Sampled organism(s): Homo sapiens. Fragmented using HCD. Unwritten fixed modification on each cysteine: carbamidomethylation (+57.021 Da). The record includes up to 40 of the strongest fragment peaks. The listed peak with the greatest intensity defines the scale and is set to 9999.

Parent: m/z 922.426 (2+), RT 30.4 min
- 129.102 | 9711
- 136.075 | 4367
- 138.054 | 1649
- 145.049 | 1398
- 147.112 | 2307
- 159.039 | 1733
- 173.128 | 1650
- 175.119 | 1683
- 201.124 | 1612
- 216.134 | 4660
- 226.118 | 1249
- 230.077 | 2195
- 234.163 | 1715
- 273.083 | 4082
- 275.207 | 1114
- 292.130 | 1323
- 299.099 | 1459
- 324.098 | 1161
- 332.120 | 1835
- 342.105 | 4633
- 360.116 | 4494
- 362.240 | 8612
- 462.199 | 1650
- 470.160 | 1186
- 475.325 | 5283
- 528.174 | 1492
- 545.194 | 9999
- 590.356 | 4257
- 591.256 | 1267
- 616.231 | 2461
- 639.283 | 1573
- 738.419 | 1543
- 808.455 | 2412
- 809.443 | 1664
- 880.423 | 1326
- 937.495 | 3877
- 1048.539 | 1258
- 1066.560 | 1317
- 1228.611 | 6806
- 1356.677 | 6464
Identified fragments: y1+ +K at 147.112 | y2+ +K at 275.207 | y3+ +S at 362.240 | y4+ +I at 475.325 | y5+ +D at 590.356 | y7+ +AF at 808.455 | y8+ +E at 937.495 | y10+ +YQ at 1228.611 | y12+ +GA at 1356.677 | b1+ +[+43.0058]-D at 159.039 | b2+ +N at 273.083 | b3+ +S at 360.116 | b5+ +QG at 545.194 | b6+ +A at 616.231 | y1-H2O+ at 129.102 | y9-NH3+ at 1048.539 | b3-H2O+ at 342.105 | b4-H2O+ at 470.160 | b5-NH3+ at 528.174 | a3+ at 332.120 | int(IS-CO) at 173.128 | int(IS) at 201.124 | int(SK) at 216.134 | int(YQ) at 292.130 | Y immonium at 136.075
Peptide: [+43.0058]-DNSQGAYQEAFDISKK - firm
Mods: carbamylation on the N-terminus
Chemical formula: C78H118N22O30
Intensity explained: 81%
Source protein: 14-3-3 protein theta (YWHAQ, P27348)
Protein positions: 143-158
Organism: Homo sapiens
Measured neutral mass: 1842.837 Da
Residues whose order the peaks leave open: Y7-Q8, A10-F11